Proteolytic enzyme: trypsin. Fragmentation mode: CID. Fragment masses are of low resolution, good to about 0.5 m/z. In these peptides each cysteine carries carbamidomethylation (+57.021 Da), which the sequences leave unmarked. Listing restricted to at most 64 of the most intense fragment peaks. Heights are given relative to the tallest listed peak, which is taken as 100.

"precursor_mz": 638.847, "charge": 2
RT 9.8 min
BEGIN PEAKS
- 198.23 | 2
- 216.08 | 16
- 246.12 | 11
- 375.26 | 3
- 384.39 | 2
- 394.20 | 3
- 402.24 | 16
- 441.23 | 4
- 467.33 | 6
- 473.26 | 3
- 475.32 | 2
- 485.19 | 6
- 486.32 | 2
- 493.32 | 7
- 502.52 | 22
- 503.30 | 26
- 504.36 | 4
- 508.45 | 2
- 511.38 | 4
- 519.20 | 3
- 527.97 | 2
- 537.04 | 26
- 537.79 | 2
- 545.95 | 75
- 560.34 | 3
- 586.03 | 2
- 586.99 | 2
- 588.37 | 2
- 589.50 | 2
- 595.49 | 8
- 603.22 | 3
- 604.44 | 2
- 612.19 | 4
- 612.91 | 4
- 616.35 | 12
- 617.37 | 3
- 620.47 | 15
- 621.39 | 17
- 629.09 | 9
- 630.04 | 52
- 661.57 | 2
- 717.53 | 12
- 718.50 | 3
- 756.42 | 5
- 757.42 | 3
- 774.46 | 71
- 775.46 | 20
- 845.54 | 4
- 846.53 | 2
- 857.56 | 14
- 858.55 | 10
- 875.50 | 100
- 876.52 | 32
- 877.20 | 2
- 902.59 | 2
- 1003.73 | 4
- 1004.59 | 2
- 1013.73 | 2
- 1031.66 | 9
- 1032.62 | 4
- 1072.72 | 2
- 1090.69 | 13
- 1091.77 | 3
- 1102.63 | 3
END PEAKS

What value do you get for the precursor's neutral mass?
The calculation (m/z − 1.00728) × 2 returns 1275.679 Da.

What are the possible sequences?
SVSKTGTLQEAR (prob. 0.99)

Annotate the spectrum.
ion	m/z
y2 or a3	246.12
y3	375.26
b4	402.24
y9^2	502.52
y4 or b5	503.30
y10-18^2	537.04
y10^2	545.95
b6	560.34
y11^2	595.49
y5	616.35
y5+i	617.37
parent-18^2	630.04
y6	717.53
y6+i	718.50
y7	774.46
y7+i	775.46
y8-18	857.56
y8-18+i	858.55
y8	875.50
y8+i	876.52
b9	902.59
b10	1031.66
b10+i	1032.62
y10	1090.69
y10+i	1091.77
b11	1102.63